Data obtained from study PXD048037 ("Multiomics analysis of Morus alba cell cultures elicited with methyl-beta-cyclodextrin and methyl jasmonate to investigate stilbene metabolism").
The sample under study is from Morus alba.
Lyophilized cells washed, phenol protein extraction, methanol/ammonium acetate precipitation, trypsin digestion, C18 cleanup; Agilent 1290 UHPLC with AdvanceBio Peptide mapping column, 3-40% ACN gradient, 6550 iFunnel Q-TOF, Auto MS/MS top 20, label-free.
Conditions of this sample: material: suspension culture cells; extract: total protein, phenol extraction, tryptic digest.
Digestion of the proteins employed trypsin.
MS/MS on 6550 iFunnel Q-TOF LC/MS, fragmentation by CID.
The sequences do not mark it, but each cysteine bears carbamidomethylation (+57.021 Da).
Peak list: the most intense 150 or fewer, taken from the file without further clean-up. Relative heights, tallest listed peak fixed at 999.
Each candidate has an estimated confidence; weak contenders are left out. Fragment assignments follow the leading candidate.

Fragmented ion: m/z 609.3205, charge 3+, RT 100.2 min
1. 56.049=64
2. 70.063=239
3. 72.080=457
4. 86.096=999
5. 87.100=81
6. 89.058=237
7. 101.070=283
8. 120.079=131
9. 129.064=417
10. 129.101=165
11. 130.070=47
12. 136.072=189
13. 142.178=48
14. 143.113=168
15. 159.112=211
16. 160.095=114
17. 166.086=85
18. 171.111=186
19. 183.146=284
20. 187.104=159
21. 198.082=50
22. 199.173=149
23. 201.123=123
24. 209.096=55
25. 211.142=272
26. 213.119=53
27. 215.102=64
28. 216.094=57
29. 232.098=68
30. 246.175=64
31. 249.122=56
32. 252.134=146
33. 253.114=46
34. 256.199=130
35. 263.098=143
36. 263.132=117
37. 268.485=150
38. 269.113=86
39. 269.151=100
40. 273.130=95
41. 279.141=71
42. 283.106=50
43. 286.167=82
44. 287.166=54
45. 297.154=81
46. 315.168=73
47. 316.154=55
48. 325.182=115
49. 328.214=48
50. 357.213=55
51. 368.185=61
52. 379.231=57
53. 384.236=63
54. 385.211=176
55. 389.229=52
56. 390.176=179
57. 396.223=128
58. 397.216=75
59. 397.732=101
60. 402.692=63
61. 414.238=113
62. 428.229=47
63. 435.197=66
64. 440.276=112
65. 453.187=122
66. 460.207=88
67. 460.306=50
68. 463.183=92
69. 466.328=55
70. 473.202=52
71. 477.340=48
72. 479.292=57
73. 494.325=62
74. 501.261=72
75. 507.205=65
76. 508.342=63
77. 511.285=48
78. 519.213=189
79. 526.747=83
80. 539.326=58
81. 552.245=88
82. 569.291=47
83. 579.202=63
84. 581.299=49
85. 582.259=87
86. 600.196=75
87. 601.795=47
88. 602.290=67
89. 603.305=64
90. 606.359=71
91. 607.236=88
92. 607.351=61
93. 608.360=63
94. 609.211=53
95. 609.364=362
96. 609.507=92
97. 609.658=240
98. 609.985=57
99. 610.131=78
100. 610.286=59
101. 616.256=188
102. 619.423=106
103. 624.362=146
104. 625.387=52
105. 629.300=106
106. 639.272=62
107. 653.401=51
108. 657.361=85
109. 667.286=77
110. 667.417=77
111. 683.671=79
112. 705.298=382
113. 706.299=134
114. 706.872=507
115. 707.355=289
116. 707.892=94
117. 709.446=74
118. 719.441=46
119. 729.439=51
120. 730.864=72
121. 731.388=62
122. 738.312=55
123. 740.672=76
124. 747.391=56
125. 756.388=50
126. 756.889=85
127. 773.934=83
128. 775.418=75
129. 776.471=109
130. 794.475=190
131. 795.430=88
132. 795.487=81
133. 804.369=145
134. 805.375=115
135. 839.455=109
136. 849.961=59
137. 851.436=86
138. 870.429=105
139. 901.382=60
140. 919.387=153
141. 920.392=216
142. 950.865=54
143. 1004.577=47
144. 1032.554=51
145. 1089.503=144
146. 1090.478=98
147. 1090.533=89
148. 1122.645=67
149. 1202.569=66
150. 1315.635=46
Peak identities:
ion	m/z
immonium P	70.063
immonium V	72.080
immonium L/I	86.096
immonium L/I iso1	87.100
a2	101.070
b2	129.064
b2 iso1	130.070
b3	216.094
y2	253.114
b4-H2O	297.154
b4	315.168
ASVV internal	357.213
y3	390.176
b5-H2O	396.223
y6 2+	402.692
b5	414.238
WEH internal	453.187
y7 2+	460.207
b6	511.285
y4	519.213
y10 2+	601.795
parent-H2O 3+	603.305
b7-H2O	606.359
PLLGID internal	609.364
b7	624.362
y5	705.298
y5 iso1	706.299
y12 2+	706.872
b8-H2O	719.441
y13-H2O 2+	747.391
y13 2+	756.388
y13 2+ iso1	756.889
b9-H2O	776.471
b9	794.475
y6	804.369
y6 iso1	805.375
y7-H2O	901.382
y7	919.387
b11-H2O	1004.577
y9	1089.503
y10	1202.569
Candidate: GASVVPLLGIDVWEHAY (0.99)
Mods: none; Chemical formula: C86H128N20O24; Theoretical neutral mass: 1824.9410 Da; Mass error: -0.7 ppm; Explained intensity: 40%; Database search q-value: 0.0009; Source protein: Superoxide dismutase (L484_011225, W9RUJ9); Neutral mass: 1824.940 Da; Residues whose order the peaks leave open: G1-A2, A16-Y17